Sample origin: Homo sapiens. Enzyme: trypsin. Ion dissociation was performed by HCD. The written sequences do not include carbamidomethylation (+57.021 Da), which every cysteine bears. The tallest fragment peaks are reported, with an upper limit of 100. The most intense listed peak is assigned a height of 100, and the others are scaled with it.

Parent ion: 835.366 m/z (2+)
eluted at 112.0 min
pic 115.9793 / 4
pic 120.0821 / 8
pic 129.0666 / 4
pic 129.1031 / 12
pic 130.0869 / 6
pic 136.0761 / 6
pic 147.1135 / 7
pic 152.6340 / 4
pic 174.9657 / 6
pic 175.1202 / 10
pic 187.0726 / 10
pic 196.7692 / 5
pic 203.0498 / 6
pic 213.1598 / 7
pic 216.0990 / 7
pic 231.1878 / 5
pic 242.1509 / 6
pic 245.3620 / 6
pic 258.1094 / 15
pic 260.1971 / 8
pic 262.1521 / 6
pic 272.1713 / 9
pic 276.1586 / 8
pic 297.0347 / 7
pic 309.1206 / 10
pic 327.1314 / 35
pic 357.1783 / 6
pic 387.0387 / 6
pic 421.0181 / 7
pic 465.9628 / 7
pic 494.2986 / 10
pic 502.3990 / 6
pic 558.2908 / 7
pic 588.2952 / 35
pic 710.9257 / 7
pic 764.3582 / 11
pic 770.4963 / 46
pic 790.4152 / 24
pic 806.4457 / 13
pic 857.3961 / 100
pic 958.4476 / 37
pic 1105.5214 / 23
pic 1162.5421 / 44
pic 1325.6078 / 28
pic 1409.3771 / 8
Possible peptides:
* ESQYGFTPGN(deam)GQMPR | 98%
Mods: deamidation on N10
Formula: C71H104N20O25S
Intensity explained: 53%
From protein: UDP-N-acetylglucosamine transferase subunit ALG13 (ALG13, Q9NP73)
Residues: 712-726
Taxon: Homo sapiens
Residues the ladder does not order: E1-Q3, P8-N10, G11-M13
Interpreted peaks:
mz,ion
175.12,y1
272.17,y2
588.30,y5
857.40,y8
958.45,y9
1105.52,y10
1162.54,y11
1325.61,y12
327.13,b3-H2O
216.10,internal SQ
120.08,imm. F
136.08,imm. Y